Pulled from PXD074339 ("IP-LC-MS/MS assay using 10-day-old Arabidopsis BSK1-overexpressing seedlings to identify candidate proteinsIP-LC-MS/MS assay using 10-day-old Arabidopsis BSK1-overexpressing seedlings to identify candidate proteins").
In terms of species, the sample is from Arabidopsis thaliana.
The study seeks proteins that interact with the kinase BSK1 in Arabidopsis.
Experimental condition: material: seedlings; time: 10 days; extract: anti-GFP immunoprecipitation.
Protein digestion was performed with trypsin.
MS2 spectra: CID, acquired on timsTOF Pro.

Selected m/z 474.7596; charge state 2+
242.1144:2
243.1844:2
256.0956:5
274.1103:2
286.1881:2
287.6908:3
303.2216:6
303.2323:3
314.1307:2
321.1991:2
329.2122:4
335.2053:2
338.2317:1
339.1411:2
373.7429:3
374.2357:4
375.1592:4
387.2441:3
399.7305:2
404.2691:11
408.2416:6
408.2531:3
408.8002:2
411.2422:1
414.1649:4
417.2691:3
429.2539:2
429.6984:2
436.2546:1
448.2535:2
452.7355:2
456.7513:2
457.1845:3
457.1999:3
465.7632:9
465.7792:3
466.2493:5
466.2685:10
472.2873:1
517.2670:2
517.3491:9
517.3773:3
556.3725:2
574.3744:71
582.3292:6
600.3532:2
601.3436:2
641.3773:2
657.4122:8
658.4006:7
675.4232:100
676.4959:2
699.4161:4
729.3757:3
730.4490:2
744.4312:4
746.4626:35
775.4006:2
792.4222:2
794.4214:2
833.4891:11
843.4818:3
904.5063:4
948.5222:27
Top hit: DSATGLTKR (0.99)
Mods: none
Calculated mass: 947.5036 Da
Mass error: +1.1 ppm
Matched intensity: 77%
Cleavages seen: 7 of 8
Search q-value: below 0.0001
Neutral mass: 947.505 Da
Residues whose order the peaks leave open: K8-R9
Assignments: b3-H2O+ = 256.0956, b3+ = 274.1103, y2-NH3+ = 286.1881, y5++ = 287.6908, y2+ = 303.2216, y6-H2O++ = 329.2122, b4+ = 375.1592, y3-NH3+ = 387.2441, y3+ = 404.2691, y8-H2O++ = 408.2416, b5-H2O+ = 414.1649, precursor-H2O++ = 465.7632, precursor-NH3++ = 466.2493, precursor-H2O++ isotope = 466.2685, y4+ = 517.3491, y5+ = 574.3744, y6-H2O+ = 657.4122, y6-NH3+ = 658.4006, y6+ = 675.4232, y7+ = 746.4626, y8+ = 833.4891, precursor+ = 948.5222